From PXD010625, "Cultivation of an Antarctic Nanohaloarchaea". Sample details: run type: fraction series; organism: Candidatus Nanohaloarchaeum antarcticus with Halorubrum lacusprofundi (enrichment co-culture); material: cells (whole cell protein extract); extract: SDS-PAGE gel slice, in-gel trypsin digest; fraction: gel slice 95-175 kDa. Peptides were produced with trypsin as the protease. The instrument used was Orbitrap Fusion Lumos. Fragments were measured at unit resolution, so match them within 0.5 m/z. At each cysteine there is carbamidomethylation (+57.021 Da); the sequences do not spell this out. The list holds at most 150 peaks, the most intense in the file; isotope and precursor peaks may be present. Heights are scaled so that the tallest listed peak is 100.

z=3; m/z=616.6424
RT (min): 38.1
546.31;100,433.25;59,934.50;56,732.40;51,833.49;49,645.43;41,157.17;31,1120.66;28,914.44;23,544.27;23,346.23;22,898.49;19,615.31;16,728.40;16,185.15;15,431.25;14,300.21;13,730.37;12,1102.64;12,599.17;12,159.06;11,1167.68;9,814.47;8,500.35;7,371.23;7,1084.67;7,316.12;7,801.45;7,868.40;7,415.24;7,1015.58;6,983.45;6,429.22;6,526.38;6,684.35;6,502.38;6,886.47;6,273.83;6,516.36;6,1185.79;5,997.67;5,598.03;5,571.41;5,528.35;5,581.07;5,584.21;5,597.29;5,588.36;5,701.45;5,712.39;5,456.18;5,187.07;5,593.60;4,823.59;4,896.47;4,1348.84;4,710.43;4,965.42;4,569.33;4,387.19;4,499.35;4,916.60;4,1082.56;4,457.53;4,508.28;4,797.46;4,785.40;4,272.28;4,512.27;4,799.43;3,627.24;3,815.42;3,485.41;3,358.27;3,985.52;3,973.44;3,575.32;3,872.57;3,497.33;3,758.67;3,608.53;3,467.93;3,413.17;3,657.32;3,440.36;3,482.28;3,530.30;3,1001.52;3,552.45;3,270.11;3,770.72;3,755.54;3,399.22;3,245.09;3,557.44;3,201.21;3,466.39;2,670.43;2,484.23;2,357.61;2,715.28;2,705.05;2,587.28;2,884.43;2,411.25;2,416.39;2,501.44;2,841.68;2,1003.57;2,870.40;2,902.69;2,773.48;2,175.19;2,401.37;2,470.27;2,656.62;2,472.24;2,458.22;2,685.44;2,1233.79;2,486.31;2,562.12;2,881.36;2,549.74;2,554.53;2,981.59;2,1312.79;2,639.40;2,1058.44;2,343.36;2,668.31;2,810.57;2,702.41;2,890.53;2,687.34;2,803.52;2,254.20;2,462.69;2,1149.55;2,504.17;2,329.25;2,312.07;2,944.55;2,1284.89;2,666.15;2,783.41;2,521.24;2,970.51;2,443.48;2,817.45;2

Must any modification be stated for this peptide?
None.

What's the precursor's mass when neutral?
Mass (neutral) 1846.905 Da, computed as (m/z − 1.00728) × 3.

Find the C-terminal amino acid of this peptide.
Residue: arginine (R).

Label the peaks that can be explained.
546.31,y5
433.25,y4
934.50,y9
732.40,y7
833.49,y8
645.43,y6
157.17,a2 or y1-H2O
1120.66,y10
914.44,b8
346.23,y3
728.40,b7
185.15,b2
300.21,b3
730.37,y13-H2O^2+
1102.64,y10-H2O
159.06,imm(W)
500.35,b5
371.23,b4
415.24,y4-H2O
1015.58,b9
528.35,y5-H2O
597.29,b6-H2O
482.28,b5-H2O
416.39,y4-H2O M+1
501.44,b5 M+1
175.19,y1
1233.79,y11

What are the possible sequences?
AIDAEDLWTTSVLSGNR
How sure: very strong

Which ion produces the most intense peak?
The ion at m/z 546.31 is y5, corresponding to the last 5 residues (LSGNR), charge 1+.

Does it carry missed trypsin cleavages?
None were missed.